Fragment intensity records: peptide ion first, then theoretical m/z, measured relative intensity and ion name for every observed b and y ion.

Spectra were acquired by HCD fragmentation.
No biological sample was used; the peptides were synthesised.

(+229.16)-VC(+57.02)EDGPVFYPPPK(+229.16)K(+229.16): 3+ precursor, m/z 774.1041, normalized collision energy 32
512.850,100% (y5^2)
1024.692,50% (y5)
927.639,42% (y4)
986.481,38% (b7)
790.360,33% (b5)
1133.550,30% (b8)
464.323,22% (y4^2)
830.586,20% (y3)
733.339,19% (b4)
1296.613,19% (b9)
594.381,13% (y6^2)
329.239,7% (b1)
376.276,5% (y1)
415.797,5% (y3^2)
1187.755,5% (y6)
489.269,3% (b2)
618.312,3% (b3)
794.487,3% (y10^2)
667.915,2% (y7^2)
733.534,2% (y2)
887.413,2% (b6)
996.537,1% (y13^2)
1334.824,1% (y7)

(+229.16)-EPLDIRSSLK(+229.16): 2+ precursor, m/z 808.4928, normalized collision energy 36
466.808,100% (y6^2)
932.609,80% (y6)
684.377,68% (b4)
359.213,64% (b1)
629.390,57% (y9^2)
1257.773,39% (y9)
376.276,22% (y1)
663.424,15% (y4)
489.360,5% (y2)
569.350,5% (b3)
576.392,5% (y3)
1047.636,5% (y7)
456.266,4% (b2)
819.525,4% (y5)
953.562,4% (b6)
410.266,3% (y5^2)
524.322,3% (y7^2)
797.461,3% (b5)
477.285,2% (b6^2)
1127.626,2% (b8)
1160.720,2% (y8)
1040.594,1% (b7)

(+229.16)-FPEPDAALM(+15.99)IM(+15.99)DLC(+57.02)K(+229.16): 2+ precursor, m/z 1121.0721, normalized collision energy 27
377.239,100% (b1)
603.334,45% (b3)
815.414,45% (b5)
649.390,36% (y3)
932.956,27% (y14^2)
376.276,18% (y1)
536.306,9% (y2)

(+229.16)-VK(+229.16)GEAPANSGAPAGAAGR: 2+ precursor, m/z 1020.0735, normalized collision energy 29
1096.549,100% (y13)
1167.587,87% (y14)
872.561,80% (b4)
943.598,77% (b5)
855.958,72% (y17^2)
1440.821,71% (b11)
1353.651,69% (y16)
599.326,55% (y7)
686.497,50% (b2)
1710.908,42% (y17)
329.239,36% (b1)
720.914,35% (b11^2)
1225.730,26% (b8)
814.417,21% (y10)
868.988,19% (b15^2)
175.119,18% (y1)
1369.784,18% (b10)
431.236,15% (y5)
727.385,15% (y9)
904.507,13% (b16^2)
743.518,12% (b3)
804.959,12% (b13^2)
928.460,12% (y11)
933.018,11% (b17^2)
232.140,10% (y2)
670.363,10% (y8)
833.470,10% (b14^2)
1111.688,10% (b7)
1296.629,10% (y15)
1312.763,10% (b9)
1608.911,9% (b13)
303.178,7% (y3)
685.396,7% (b10^2)
1808.007,7% (b16)
374.215,6% (y4)

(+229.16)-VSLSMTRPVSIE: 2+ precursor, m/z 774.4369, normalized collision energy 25
700.910,100% (b11^2)
329.239,79% (b1)
1219.635,58% (y11)
502.792,47% (b7^2)
644.368,27% (b10^2)
544.298,26% (y5)
1019.519,24% (y9)
529.355,21% (b3)
416.271,20% (b2)
600.852,18% (b9^2)
747.427,15% (b5)
616.387,13% (b4)
1004.576,12% (b7)
1132.603,12% (y10)
932.487,10% (y8)
801.446,9% (y7)
148.060,6% (y1)
348.177,6% (y3)
848.475,6% (b6)
261.145,5% (y2)
700.399,5% (y6)

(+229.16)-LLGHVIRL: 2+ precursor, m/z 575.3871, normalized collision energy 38
325.713,100% (b4^2)
650.419,58% (b4)
375.247,53% (b5^2)
343.254,51% (b1)
807.520,42% (y7)
694.436,38% (y6)
509.840,35% (b7^2)
513.360,29% (b3)
749.487,26% (b5)
456.338,21% (b2)
288.203,12% (y2)
862.571,12% (b6)
431.789,11% (b6^2)
500.355,7% (y4)
637.414,7% (y5)
132.102,6% (y1)
401.287,6% (y3)
347.722,3% (y6^2)
319.211,2% (y5^2)

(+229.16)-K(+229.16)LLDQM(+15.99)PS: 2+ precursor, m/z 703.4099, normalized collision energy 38
464.815,100% (b4^2)
528.845,78% (b5^2)
203.103,41% (y2)
602.362,25% (b6^2)
928.623,16% (b4)
1056.682,14% (b5)
587.428,8% (b1)
700.512,4% (b2)
350.138,3% (y3)
813.596,3% (b3)
1203.717,2% (b6)

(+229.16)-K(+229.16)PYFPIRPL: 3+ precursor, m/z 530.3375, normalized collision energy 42
497.810,100% (b4^2)
1002.577,75% (y8)
424.276,60% (b3^2)
294.218,53% (b1^2)
595.393,48% (y5)
229.155,47% (y2)
587.428,23% (b1)
602.878,20% (b6^2)
742.461,19% (y6)
905.524,12% (y7)
385.256,10% (y3)
546.336,8% (b5^2)
342.744,7% (b2^2)
680.929,6% (b7^2)
994.613,6% (b4)
847.544,4% (b3)
298.200,3% (y5^2)